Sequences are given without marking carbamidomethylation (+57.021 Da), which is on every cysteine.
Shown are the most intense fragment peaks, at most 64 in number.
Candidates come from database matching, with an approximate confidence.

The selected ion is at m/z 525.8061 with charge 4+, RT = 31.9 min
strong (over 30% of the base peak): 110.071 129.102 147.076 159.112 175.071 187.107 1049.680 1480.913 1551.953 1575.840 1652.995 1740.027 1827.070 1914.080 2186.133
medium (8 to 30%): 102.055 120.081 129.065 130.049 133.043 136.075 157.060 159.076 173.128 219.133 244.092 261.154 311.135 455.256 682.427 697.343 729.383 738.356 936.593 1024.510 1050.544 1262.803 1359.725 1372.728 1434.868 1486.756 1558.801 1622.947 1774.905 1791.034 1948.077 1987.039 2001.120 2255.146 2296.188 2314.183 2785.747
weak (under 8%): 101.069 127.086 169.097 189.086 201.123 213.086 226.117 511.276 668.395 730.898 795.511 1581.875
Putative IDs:
- VSSSSTASASAKKIIVKHVTV - very high
Formula: C91H162N26O30 | Calculated monoisotopic mass: 2099.1950 Da | Mass error: +0.1 ppm | Intensity explained: 35% | Cleavages seen: 11 of 20 | Source protein: Hydroxyacyl-coenzyme A dehydrogenase, mitochondrial (HADH, Q16836) | Organism: Homo sapiens | Measured neutral mass: 2099.195 Da | Order not shown by the fragments: S8-I14, V16-K17, H18-V19, T20-V21
Marked peaks:
* 219.133 = y2
* 455.256 = y4
* 682.427 = y6
* 795.511 = y7
* 1480.913 = y14
* 1551.953 = y15
* 1652.995 = y16
* 1740.027 = y17
* 1827.070 = y18
* 1914.080 = y19
* 2001.120 = y20
* 187.107 = b2
* 201.123 = y2-H2O
* 169.097 = b2-H2O
* 159.112 = a2
* 110.071 = Imm-H

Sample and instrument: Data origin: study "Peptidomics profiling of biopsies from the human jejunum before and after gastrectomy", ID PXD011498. Source organism: Homo sapiens. Sample details: material: jejunum biopsy tissue; extract: peptides, guanidine HCl homogenate, acetonitrile precipitation, HLB solid phase extraction, reduced and alkylated. Take into account that no protease digestion was applied to these peptides. The instrument was Q Exactive.